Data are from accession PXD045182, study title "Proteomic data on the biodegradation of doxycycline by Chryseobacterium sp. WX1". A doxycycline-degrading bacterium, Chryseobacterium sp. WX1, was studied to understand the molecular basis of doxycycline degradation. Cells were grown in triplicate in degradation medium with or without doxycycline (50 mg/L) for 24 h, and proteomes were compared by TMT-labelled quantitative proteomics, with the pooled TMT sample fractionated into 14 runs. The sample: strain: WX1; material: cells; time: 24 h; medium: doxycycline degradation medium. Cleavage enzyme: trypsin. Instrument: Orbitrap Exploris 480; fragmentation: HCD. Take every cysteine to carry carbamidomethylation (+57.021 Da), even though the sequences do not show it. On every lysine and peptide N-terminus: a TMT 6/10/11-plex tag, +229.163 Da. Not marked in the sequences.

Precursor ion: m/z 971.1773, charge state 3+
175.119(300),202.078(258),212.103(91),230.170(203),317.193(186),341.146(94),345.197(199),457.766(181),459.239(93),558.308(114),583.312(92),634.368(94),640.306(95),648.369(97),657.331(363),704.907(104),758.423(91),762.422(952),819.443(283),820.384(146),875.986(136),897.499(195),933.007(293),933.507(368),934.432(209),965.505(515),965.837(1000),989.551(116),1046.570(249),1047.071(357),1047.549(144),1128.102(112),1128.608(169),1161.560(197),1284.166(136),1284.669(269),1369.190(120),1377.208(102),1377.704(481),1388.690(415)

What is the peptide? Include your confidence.
DNVSIRPNGILDNLNLNYPNEAAR, probability 99%

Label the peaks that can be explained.
- precursor-NH3^3+i, 965.837
- b12^2, 762.422
- precursor-NH3^3, 965.505
- y12, 1388.690
- b15^2+i, 933.507
- y6, 657.331
- b17^2+i, 1047.071
- y1, 175.119
- b15^2, 933.007
- b13^2, 819.443
- y23^2+i, 1284.669
- b17^2, 1046.570
- y8, 934.432
- cleaved tag, 230.170
- b1, 345.197
- y10, 1161.560
- b6-NH3, 897.499
- y3, 317.193
- b6^2, 457.766
- b18^2+i, 1128.608
- y23^2, 1284.166
- b14^2, 875.986
- b16^2, 989.551
- b3, 558.308
- b18^2, 1128.102
- b11^2, 704.907
- b10^2, 648.369
- y6-NH3, 640.306
- internal PNE, 341.146
- b2, 459.239
- b9-NH3^2, 583.312
- internal PN, 212.103
- b5, 758.423